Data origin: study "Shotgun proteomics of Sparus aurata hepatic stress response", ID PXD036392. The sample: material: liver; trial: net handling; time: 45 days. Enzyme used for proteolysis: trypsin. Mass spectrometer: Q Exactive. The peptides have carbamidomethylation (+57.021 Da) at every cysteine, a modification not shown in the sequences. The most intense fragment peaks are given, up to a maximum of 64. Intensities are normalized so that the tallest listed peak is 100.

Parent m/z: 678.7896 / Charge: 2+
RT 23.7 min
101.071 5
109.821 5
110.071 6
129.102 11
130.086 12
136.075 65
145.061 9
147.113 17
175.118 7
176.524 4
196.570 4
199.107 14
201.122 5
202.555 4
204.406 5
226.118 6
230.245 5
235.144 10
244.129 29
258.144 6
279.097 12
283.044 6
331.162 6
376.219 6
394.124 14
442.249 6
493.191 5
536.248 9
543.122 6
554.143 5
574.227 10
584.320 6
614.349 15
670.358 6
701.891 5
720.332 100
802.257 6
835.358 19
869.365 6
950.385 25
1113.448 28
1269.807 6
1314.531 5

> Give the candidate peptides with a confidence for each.
SGVYDDPSCTQK 0.99

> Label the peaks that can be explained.
720.332 [y6]; 136.075 [Y immonium]; 244.129 [b3]; 1113.448 [y9]; 950.385 [y8]; 835.358 [y7]; 147.113 [y1]; 394.124 [int. YDD]; 130.086 [y1-17]; 279.097 [int. YD]; 129.102 [y1-18]; 574.227 [int. PSCTQ]; 536.248 [y4]; 145.061 [b2]; 258.144 [y2-17]; 376.219 [y3]; 226.118 [b3-18]; 101.071 [Q immonium]; 493.191 [int. VYDD]